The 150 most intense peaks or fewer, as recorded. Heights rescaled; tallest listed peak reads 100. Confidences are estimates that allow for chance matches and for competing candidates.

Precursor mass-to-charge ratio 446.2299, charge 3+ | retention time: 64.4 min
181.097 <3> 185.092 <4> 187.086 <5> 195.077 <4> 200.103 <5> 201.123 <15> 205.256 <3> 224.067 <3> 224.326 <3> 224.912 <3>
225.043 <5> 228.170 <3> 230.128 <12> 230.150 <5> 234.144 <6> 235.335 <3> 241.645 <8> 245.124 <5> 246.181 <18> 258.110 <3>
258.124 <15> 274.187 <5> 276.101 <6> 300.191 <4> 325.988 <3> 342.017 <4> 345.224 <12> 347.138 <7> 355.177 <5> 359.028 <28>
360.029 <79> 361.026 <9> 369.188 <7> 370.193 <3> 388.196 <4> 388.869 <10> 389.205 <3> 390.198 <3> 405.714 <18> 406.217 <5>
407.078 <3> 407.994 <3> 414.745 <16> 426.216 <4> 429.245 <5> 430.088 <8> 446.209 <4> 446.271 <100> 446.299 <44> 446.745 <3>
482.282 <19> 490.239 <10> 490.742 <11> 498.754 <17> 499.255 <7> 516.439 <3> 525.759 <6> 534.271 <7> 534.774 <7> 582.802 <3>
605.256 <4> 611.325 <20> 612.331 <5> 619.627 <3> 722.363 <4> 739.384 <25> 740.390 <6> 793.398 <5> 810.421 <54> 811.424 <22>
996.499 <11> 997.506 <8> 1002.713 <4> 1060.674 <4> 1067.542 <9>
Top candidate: ATPAWAQEHAVR, probability 0.99
Calculated mass: 1335.6684 Da | Precursor error: -0.4 ppm | Matched intensity: 40% | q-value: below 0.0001 | From protein: Pentapeptide repeat family protein (CT0918, Q8KDX6) | Residues: 362-373 | Protein's organism: Chlorobaculum tepidum | Precursor neutral mass: 1335.668 Da | Residues whose order the peaks leave open: A1-T2, V11-R12
Ion assignments:
m/z 241.645: y4++
m/z 274.187: y2
m/z 345.224: y3
m/z 355.177: int PAW
m/z 388.869: y10+++
m/z 389.205: y10+++ 13C
m/z 405.714: y7++
m/z 406.217: y7++ 13C
m/z 426.216: int PAWA
m/z 482.282: y4
m/z 490.239: y8-NH3++
m/z 490.742: y8-NH3++ 13C
m/z 498.754: y8++
m/z 499.255: y8++ 13C
m/z 525.759: y9-NH3++
m/z 534.271: y9++
m/z 534.774: y9++ 13C
m/z 582.802: y10++
m/z 611.325: y5
m/z 612.331: y5 13C
m/z 722.363: y6-NH3
m/z 739.384: y6
m/z 740.390: y6 13C
m/z 793.398: y7-NH3
m/z 810.421: y7
m/z 811.424: y7 13C
m/z 996.499: y8
m/z 997.506: y8 13C
m/z 1067.542: y9

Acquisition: Organism: Chlorobaculum tepidum TLS. The proteins underwent trypsin digestion. Note that fragmentation was by HCD.